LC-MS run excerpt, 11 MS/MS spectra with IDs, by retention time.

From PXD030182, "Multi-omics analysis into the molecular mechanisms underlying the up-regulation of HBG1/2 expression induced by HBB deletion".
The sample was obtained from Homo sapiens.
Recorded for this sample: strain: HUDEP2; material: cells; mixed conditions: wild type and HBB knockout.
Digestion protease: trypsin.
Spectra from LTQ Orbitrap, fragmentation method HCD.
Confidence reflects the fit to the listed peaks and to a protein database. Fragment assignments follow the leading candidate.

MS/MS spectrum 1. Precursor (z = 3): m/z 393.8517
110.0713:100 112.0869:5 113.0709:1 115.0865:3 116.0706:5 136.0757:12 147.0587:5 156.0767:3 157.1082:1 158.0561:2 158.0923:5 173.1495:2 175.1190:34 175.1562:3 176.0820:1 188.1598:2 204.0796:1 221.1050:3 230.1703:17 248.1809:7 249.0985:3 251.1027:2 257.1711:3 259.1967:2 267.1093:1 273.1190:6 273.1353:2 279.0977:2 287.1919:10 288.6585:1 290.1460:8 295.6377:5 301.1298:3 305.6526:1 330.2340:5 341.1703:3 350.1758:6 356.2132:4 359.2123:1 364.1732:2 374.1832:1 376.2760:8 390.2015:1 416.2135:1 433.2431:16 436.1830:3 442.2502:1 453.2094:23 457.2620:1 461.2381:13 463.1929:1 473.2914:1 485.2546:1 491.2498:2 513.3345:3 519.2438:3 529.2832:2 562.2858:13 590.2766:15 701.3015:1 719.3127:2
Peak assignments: [(175.1190, "y1 +R"), (290.1460, "y2 +D"), (453.2094, "y3 +Y"), (295.6377, "y4^2+ +H"), (719.3127, "y5 +E"), (287.1919, "b1 +[+229.1629]-G"), (461.2381, "b2 +C[+71.0371]"), (590.2766, "b3 +E"), (364.1732, "b4^2+ +H"), (157.1082, "y1-H2O"), (158.0923, "y1-NH3"), (273.1190, "y2-NH3"), (436.1830, "y3-NH3"), (701.3015, "y5-H2O"), (259.1967, "a1"), (433.2431, "a2"), (562.2858, "a3"), (249.0985, "int(EH-H2O)"), (251.1027, "int(YD-CO)"), (267.1093, "int(EH)"), (273.1353, "int(HY-CO)"), (279.0977, "int(YD)"), (301.1298, "int(HY)"), (110.0713, "H immonium"), (112.0869, "R-NH3 immonium"), (136.0757, "Y immonium"), (230.1703, "tag ion")]
Sequence: [+229.1629]-GC[+71.0371]EHYDR (highly likely, 90%)

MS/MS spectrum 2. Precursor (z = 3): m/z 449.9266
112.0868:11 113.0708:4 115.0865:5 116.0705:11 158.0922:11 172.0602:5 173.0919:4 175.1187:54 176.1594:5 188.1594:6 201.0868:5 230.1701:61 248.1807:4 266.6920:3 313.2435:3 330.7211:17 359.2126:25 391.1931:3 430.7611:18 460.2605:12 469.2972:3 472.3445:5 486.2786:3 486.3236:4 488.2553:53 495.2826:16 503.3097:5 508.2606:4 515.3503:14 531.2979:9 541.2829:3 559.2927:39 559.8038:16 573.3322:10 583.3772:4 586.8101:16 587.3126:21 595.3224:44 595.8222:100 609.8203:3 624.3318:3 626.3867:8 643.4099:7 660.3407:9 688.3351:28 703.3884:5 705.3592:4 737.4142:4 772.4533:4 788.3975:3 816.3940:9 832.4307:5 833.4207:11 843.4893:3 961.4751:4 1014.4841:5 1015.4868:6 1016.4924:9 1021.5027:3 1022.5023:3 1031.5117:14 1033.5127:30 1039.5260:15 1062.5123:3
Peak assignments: [(175.1187, "y1 +R"), (266.6920, "y2^2+ +K[+229.1629]"), (330.7211, "y3^2+ +Q"), (430.7611, "y5^2+ +AE"), (495.2826, "y6^2+ +E"), (359.2126, "b1 +[+229.1629]-E"), (488.2553, "b2 +E"), (559.2927, "b3 +A"), (688.3351, "b4 +E"), (816.3940, "b5 +Q"), (158.0922, "y1-NH3"), (515.3503, "y2-NH3"), (643.4099, "y3-NH3"), (772.4533, "y4-NH3"), (843.4893, "y5-NH3"), (486.2786, "y6-H2O^2+"), (541.2829, "b3-H2O"), (460.2605, "a2"), (531.2979, "a3"), (660.3407, "a4"), (788.3975, "a5"), (112.0868, "R-NH3 immonium"), (230.1701, "tag ion")]
Sequence: [+229.1629]-EEAEQK[+229.1629]R (almost certain, 99%)

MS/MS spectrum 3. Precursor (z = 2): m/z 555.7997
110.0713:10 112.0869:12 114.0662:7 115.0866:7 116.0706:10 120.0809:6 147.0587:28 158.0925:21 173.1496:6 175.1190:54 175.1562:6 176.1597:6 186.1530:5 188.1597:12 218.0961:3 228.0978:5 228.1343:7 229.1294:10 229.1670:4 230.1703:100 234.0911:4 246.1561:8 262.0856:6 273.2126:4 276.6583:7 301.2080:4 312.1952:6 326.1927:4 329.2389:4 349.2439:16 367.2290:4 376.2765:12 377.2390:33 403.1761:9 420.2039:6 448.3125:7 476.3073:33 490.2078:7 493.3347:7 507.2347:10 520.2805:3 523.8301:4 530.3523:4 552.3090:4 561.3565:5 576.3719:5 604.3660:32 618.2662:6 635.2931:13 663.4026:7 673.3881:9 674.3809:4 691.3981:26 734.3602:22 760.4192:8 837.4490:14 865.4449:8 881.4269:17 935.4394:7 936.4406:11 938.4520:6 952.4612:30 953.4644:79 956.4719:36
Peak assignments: [(175.1190, "y1 +R"), (246.1561, "y2 +A"), (420.2039, "y3 +C[+71.0371]"), (507.2347, "y4 +S"), (635.2931, "y5 +Q"), (734.3602, "y6 +V"), (377.2390, "b1 +[+229.1629]-F"), (476.3073, "b2 +V"), (604.3660, "b3 +Q"), (691.3981, "b4 +S"), (865.4449, "b5 +C[+71.0371]"), (158.0925, "y1-NH3"), (229.1294, "y2-NH3"), (403.1761, "y3-NH3"), (490.2078, "y4-NH3"), (618.2662, "y5-NH3"), (673.3881, "b4-H2O"), (349.2439, "a1"), (448.3125, "a2"), (576.3719, "a3"), (663.4026, "a4"), (837.4490, "a5"), (112.0869, "R-NH3 immonium"), (120.0809, "F immonium"), (230.1703, "tag ion")]
Sequence: [+229.1629]-FVQSC[+71.0371]AR (highly likely, 90%)

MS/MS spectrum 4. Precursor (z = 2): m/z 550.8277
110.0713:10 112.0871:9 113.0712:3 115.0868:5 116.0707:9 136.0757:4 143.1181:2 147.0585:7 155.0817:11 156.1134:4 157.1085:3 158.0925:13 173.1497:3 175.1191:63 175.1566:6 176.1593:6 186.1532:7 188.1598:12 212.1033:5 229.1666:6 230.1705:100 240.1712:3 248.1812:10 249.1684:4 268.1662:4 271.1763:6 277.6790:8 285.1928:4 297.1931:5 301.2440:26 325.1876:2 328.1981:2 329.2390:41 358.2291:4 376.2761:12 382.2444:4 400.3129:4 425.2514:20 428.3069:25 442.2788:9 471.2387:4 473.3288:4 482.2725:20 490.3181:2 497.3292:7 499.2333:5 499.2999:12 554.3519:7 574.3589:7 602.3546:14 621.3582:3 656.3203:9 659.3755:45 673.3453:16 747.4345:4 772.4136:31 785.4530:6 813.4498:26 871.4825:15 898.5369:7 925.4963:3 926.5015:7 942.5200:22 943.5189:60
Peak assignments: [(175.1191, "y1 +R"), (442.2788, "y4 +PGL"), (499.2999, "y5 +G"), (673.3453, "y6 +C[+71.0371]"), (772.4136, "y7 +V"), (329.2390, "b1 +[+229.1629]-V"), (428.3069, "b2 +V"), (602.3546, "b3 +C[+71.0371]"), (659.3755, "b4 +G"), (813.4498, "b6 +PG"), (157.1085, "y1-H2O"), (158.0925, "y1-NH3"), (271.1763, "y2-NH3"), (328.1981, "y3-NH3"), (425.2514, "y4-NH3"), (482.2725, "y5-NH3"), (656.3203, "y6-NH3"), (301.2440, "a1"), (400.3129, "a2"), (574.3589, "a3"), (785.4530, "a6"), (155.0817, "int(GP)"), (212.1033, "int(GPG)"), (268.1662, "int(PGL)"), (325.1876, "int(GPGL)"), (112.0871, "R-NH3 immonium"), (230.1705, "tag ion")]
Sequence: [+229.1629]-VVC[+71.0371]GPGLR (highly likely, 90%)

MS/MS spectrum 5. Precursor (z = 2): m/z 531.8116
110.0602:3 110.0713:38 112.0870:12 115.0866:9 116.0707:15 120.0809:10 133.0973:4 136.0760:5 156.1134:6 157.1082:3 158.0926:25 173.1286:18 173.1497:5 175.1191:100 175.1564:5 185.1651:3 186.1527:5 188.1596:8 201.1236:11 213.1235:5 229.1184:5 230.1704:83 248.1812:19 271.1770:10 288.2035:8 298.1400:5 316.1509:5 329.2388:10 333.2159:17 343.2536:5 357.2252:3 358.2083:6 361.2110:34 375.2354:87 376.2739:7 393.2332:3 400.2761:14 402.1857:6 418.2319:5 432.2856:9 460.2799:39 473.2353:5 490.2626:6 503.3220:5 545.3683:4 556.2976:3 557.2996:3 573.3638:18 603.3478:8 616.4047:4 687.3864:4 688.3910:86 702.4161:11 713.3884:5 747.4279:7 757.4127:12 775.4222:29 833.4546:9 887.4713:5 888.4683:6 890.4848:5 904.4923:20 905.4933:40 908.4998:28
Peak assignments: [(175.1191, "y1 +R"), (288.2035, "y2 +L"), (375.2354, "y3 +S"), (490.2626, "y4 +D"), (603.3478, "y5 +L"), (702.4161, "y6 +V"), (361.2110, "b1 +[+229.1629]-M"), (460.2799, "b2 +V"), (573.3638, "b3 +L"), (688.3910, "b4 +D"), (775.4222, "b5 +S"), (157.1082, "y1-H2O"), (158.0926, "y1-NH3"), (271.1770, "y2-NH3"), (357.2252, "y3-H2O"), (358.2083, "y3-NH3"), (473.2353, "y4-NH3"), (757.4127, "b5-H2O"), (333.2159, "a1"), (432.2856, "a2"), (545.3683, "a3"), (747.4279, "a5"), (173.1286, "int(SL-CO)"), (201.1236, "int(SL)"), (229.1184, "int(LD)"), (298.1400, "int(LDS-H2O)"), (316.1509, "int(LDS)"), (112.0870, "R-NH3 immonium"), (230.1704, "tag ion")]
Sequence: [+229.1629]-MVLDSLR (almost certain, 99%)

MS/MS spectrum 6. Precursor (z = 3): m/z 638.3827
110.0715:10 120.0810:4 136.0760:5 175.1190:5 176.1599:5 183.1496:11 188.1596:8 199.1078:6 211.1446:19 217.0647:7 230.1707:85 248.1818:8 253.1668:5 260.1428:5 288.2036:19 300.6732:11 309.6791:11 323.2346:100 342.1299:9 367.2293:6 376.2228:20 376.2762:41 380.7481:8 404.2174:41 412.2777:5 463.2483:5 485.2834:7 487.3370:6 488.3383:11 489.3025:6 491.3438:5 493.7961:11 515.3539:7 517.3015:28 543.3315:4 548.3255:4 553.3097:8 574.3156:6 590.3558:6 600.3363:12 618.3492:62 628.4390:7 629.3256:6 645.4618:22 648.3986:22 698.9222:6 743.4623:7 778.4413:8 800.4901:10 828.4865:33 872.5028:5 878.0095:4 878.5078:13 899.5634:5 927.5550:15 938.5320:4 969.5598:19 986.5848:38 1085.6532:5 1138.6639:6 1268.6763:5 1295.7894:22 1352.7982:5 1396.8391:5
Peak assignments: [(376.2762, "y1 +K[+229.1629]"), (645.4618, "y3 +LR"), (323.2346, "y3^2+"), (380.7481, "y4^2+ +D"), (986.5848, "y6 +PE"), (493.7961, "y6^2+"), (1085.6532, "y7 +V"), (543.3315, "y7^2+"), (1295.7894, "y9 +PL"), (648.3986, "y9^2+"), (1396.8391, "y10 +T"), (698.9222, "y10^2+"), (404.2174, "b1 +[+229.1629]-C[+71.0371]"), (517.3015, "b2 +L"), (618.3492, "b3 +T"), (828.4865, "b5 +PL"), (927.5550, "b6 +V"), (1268.6763, "b9 +PED"), (515.3539, "y2-NH3"), (628.4390, "y3-NH3"), (743.4623, "y4-NH3"), (872.5028, "y5-NH3"), (969.5598, "y6-NH3"), (485.2834, "y6-NH3^2+"), (600.3363, "b3-H2O"), (376.2228, "a1"), (489.3025, "a2"), (590.3558, "a3"), (800.4901, "a5"), (899.5634, "a6"), (183.1496, "int(PL-CO)"), (199.1078, "int(TP)"), (211.1446, "int(PL)"), (342.1299, "int(PED)"), (230.1707, "tag ion")]
Sequence: [+229.1629]-C[+71.0371]LTPLVPEDLRK[+229.1629] (highly likely, 90%)

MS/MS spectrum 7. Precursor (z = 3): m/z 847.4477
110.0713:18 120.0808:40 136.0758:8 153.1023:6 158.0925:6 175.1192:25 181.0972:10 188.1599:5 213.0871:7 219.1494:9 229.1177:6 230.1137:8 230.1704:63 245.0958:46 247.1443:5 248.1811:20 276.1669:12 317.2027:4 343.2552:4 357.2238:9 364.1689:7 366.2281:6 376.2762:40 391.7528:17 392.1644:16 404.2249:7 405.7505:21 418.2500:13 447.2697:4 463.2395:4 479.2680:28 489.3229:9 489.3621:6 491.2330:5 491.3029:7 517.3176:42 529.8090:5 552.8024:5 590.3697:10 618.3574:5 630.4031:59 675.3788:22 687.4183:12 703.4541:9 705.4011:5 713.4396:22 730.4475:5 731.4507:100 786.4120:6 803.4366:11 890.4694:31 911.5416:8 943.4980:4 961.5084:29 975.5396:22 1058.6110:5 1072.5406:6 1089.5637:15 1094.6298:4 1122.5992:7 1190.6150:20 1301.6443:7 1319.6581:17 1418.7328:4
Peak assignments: [(175.1192, "y1 +R"), (276.1669, "y2 +T"), (404.2249, "y3 +Q"), (618.3574, "y5 +TL"), (675.3788, "y6 +G"), (803.4366, "y7 +Q"), (890.4694, "y8 +S"), (961.5084, "y9 +A"), (1089.5637, "y10 +Q"), (1190.6150, "y11 +T"), (1319.6581, "y12 +E"), (1418.7328, "y13 +V"), (317.2027, "b1 +[+229.1629]-S"), (418.2500, "b2 +T"), (517.3176, "b3 +V"), (630.4031, "b4 +L"), (731.4507, "b5 +T"), (975.5396, "b7 +PM[+15.9949]"), (1122.5992, "b8 +F"), (158.0925, "y1-NH3"), (786.4120, "y7-NH3"), (943.4980, "y9-H2O"), (1072.5406, "y10-NH3"), (1301.6443, "y12-H2O"), (713.4396, "b5-H2O"), (911.5416, "b7-CH4SO"), (1058.6110, "b8-CH4SO"), (489.3229, "a3"), (703.4541, "a5"), (219.1494, "int(FV-CO)"), (229.1177, "int(VE)"), (230.1137, "int(TQ)"), (245.0958, "int(PM[+15.9949])"), (247.1443, "int(FV)"), (392.1644, "int(PM[+15.9949]F)"), (491.2330, "int(PM[+15.9949]FV)"), (120.0808, "F immonium"), (230.1704, "tag ion")]
Sequence: [+229.1629]-STVLTPM[+15.9949]FVETQASQGTLQTR (almost certain, 98%)

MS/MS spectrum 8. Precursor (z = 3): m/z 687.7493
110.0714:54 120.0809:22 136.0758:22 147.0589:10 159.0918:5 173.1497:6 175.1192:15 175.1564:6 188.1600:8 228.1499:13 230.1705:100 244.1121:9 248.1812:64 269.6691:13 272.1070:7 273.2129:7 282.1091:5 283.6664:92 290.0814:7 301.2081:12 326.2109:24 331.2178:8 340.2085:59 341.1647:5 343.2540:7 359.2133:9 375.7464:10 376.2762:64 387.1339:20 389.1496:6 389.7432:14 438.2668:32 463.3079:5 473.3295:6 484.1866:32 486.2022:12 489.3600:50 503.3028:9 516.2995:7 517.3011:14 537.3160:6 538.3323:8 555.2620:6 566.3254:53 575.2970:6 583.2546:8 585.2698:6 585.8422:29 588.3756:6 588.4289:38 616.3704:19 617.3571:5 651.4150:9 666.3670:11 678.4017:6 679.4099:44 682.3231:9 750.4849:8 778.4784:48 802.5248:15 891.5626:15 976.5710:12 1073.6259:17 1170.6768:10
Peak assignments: [(376.2762, "y1 +K[+229.1629]"), (489.3600, "y2 +I"), (588.4289, "y3 +V"), (802.5248, "y5 +DV"), (976.5710, "y6 +C[+71.0371]"), (1073.6259, "y7 +P"), (537.3160, "y7^2+"), (1170.6768, "y8 +P"), (585.8422, "y8^2+"), (301.2081, "b1 +[+229.1629]-A"), (438.2668, "b2 +H"), (566.3254, "b3 +Q"), (283.6664, "b3^2+"), (679.4099, "b4 +L"), (340.2085, "b4^2+"), (778.4784, "b5 +V"), (389.7432, "b5^2+"), (891.5626, "b6 +L"), (273.2129, "a1"), (538.3323, "a3"), (651.4150, "a4"), (750.4849, "a5"), (244.1121, "int(PC[+71.0371]-CO)"), (272.1070, "int(PC[+71.0371])"), (290.0814, "int(C[+71.0371]D)"), (387.1339, "int(PC[+71.0371]D)"), (389.1496, "int(C[+71.0371]DV)"), (484.1866, "int(PPC[+71.0371]D)"), (486.2022, "int(PC[+71.0371]DV)"), (583.2546, "int(PPC[+71.0371]DV)"), (585.2698, "int(PC[+71.0371]DVV)"), (682.3231, "int(PPC[+71.0371]DVV)"), (110.0714, "H immonium"), (230.1705, "tag ion")]
Sequence: [+229.1629]-AHQLVLPPC[+71.0371]DVVIK[+229.1629] (highly likely, 90%)

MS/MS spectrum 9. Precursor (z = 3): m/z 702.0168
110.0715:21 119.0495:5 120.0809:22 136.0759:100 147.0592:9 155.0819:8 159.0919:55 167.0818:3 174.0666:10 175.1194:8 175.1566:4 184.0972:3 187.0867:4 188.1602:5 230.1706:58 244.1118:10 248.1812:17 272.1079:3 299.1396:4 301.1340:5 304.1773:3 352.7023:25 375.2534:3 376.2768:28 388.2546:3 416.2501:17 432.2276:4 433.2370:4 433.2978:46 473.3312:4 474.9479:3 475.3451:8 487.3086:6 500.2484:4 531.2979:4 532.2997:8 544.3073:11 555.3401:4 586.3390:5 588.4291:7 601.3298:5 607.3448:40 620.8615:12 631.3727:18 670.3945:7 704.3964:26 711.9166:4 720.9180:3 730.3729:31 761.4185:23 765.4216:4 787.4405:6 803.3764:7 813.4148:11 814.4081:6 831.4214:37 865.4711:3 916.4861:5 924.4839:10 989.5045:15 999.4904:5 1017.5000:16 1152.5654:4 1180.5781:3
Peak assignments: [(376.2768, "y1 +K[+229.1629]"), (433.2978, "y2 +G"), (607.3448, "y3 +C[+71.0371]"), (304.1773, "y3^2+"), (704.3964, "y4 +P"), (352.7023, "y4^2+"), (761.4185, "y5 +G"), (924.4839, "y6 +Y"), (416.2501, "b1 +[+229.1629]-W"), (544.3073, "b2 +Q"), (601.3298, "b3 +G"), (730.3729, "b4 +E"), (831.4214, "b5 +T"), (1017.5000, "b6 +W"), (813.4148, "b5-H2O"), (999.4904, "b6-H2O"), (388.2546, "a1"), (989.5045, "a6"), (155.0819, "int(GP)"), (244.1118, "int(PC[+71.0371]-CO)"), (272.1079, "int(PC[+71.0371])"), (136.0759, "Y immonium"), (159.0919, "W immonium"), (230.1706, "tag ion")]
Sequence: [+229.1629]-WQGETWYYGPC[+71.0371]GK[+229.1629] (highly likely, 90%)

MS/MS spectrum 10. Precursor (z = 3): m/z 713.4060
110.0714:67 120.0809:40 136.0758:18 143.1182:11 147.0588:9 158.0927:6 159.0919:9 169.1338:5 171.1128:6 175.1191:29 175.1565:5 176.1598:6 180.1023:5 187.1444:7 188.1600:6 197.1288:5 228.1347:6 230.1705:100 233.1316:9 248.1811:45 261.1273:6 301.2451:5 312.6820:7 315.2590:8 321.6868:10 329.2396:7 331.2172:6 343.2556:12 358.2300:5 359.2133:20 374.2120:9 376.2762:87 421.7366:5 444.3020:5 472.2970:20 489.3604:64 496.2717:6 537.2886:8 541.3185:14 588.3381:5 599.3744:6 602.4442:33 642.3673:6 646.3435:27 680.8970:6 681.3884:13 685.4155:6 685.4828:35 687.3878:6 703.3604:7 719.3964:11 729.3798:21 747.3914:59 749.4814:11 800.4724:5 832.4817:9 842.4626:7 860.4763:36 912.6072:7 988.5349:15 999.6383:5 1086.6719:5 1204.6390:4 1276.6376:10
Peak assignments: [(376.2762, "y1 +K[+229.1629]"), (489.3604, "y2 +L"), (602.4442, "y3 +L"), (749.4814, "y4 +M[+15.9949]"), (359.2133, "b1 +[+229.1629]-E"), (472.2970, "b2 +I"), (646.3435, "b3 +C[+71.0371]"), (747.3914, "b4 +T"), (860.4763, "b5 +I"), (988.5349, "b6 +Q"), (1276.6376, "b10"), (685.4828, "y4-CH4SO"), (912.6072, "y7-CH4SO"), (999.6383, "y8-CH4SO"), (1086.6719, "y9-CH4SO"), (729.3798, "b4-H2O"), (842.4626, "b5-H2O"), (331.2172, "a1"), (444.3020, "a2"), (719.3964, "a4"), (832.4817, "a5"), (228.1347, "int(GGI)"), (374.2120, "int(IM[+15.9949]L)"), (230.1705, "tag ion")]
Sequence: [+229.1629]-EIC[+71.0371]TIQSSGGIM[+15.9949]LLK[+229.1629] (highly likely, 90%)

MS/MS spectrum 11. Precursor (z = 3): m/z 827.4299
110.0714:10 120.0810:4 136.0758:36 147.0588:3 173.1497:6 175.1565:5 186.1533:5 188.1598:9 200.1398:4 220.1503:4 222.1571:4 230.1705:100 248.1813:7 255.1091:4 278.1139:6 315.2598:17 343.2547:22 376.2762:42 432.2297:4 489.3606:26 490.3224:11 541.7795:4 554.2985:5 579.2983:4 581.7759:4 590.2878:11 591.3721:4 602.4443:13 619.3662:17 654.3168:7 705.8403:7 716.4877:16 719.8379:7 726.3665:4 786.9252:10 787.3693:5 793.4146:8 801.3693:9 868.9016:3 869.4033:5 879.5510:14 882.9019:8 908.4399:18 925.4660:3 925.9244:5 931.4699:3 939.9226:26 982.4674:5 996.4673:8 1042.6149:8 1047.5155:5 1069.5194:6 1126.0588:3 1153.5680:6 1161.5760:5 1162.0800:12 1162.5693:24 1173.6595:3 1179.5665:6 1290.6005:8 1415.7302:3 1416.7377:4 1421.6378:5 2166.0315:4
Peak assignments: [(376.2762, "y1 +K[+229.1629]"), (489.3606, "y2 +L"), (602.4443, "y3 +L"), (716.4877, "y4 +N"), (879.5510, "y5 +Y"), (1042.6149, "y6 +Y"), (1173.6595, "y7 +M"), (1416.7377, "y9 +DQ"), (786.9252, "y10^2+ +R"), (931.4699, "y12^2+ +C[+71.0371]D"), (1069.5194, "y14^2+ +FE"), (343.2547, "b1 +[+229.1629]-L"), (490.3224, "b2 +F"), (619.3662, "b3 +E"), (793.4146, "b4 +C[+71.0371]"), (908.4399, "b5 +D"), (1179.5665, "b7 +RD"), (590.2878, "b7^2+"), (654.3168, "b8^2+ +Q"), (719.8379, "b9^2+ +M"), (801.3693, "b10^2+ +Y"), (882.9019, "b11^2+ +Y"), (939.9226, "b12^2+ +N"), (996.4673, "b13^2+ +L"), (1047.5155, "b6-NH3"), (581.7759, "b7-NH3^2+"), (1290.6005, "b8-NH3"), (1421.6378, "b9-NH3"), (315.2598, "a1"), (591.3721, "a3"), (278.1139, "int(YN)"), (120.0810, "F immonium"), (136.0758, "Y immonium"), (230.1705, "tag ion")]
Sequence: [+229.1629]-LFEC[+71.0371]DRDQMYYNLLK[+229.1629] (highly likely, 90%)